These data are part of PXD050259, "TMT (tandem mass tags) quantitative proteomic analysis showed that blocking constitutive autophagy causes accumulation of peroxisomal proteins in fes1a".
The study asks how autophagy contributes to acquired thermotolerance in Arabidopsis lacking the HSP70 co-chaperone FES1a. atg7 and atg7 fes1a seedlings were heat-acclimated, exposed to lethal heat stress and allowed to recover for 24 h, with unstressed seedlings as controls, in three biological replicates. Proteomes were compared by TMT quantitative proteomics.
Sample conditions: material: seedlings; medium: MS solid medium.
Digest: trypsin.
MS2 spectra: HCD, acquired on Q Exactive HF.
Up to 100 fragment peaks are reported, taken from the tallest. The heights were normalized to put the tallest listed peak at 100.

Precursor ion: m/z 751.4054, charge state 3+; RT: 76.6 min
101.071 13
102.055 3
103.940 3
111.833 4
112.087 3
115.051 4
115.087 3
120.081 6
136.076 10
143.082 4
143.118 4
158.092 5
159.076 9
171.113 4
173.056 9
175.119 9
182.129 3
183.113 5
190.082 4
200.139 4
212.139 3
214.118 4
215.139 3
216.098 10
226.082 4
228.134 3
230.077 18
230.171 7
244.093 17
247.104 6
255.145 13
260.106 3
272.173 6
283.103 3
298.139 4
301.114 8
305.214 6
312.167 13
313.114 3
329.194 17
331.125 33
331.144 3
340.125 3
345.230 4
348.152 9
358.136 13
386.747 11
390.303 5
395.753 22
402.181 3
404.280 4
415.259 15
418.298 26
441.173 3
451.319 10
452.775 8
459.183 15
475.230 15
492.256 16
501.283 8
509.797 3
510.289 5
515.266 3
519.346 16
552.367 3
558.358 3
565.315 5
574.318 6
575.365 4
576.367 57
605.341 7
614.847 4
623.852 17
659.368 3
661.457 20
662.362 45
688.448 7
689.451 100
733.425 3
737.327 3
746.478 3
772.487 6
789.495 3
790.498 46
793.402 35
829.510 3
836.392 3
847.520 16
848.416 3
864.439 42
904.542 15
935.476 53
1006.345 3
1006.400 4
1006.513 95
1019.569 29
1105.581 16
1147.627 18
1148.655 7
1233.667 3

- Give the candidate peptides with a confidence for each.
  [+304.2071]-LTGITGGDQVAAAMGIYGPR (confidence 99%)

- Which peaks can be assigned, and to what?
  imm Q (101.071), imm R-NH3 (112.087), internal-GG (115.051), internal-AA-CO (115.087), imm Y (136.076), internal-AA (143.082), internal-GI-CO (143.118), y1-NH3 (158.092), internal-TG (159.076), internal-GI (171.113), internal-GD (173.056), y1 (175.119), internal-QV-CO (200.139), internal-AAA (214.118), internal-IT (215.139), internal-TGG (216.098), internal-QV (228.134), internal-GGD (230.077), internal-DQ (244.093), y2-NH3 (255.145), internal-AMG (260.106), y2 (272.173), internal-GDQ (301.114), tag ion (305.214), y3-NH3 (312.167), y3 (329.194), internal-TGGD (331.125), internal-AAMG (331.144), internal-GGDQ (358.136), a1 (390.303), b1 (418.298), y4-NH3 (475.230), y4 (492.256), b2 (519.346), b3-H2O (558.358), b3 (576.367), y5 (605.341), a4 (661.457), y6 (662.362), b4 (689.451), b5-H2O (772.487), b5 (790.498), y7 (793.402), b6-H2O (829.510), b6 (847.520), y8 (864.439), b7 (904.542), y9 (935.476), y10 (1006.513), b8 (1019.569), y11 (1105.581), b9 (1147.627)

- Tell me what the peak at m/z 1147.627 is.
  The m/z 1147.627 peak is b9, meaning the first 9 residues (LTGITGGDQ), charge 1+.

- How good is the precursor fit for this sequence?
  The theoretical value, m/z 751.4058, yields a relative error of -0.5 ppm.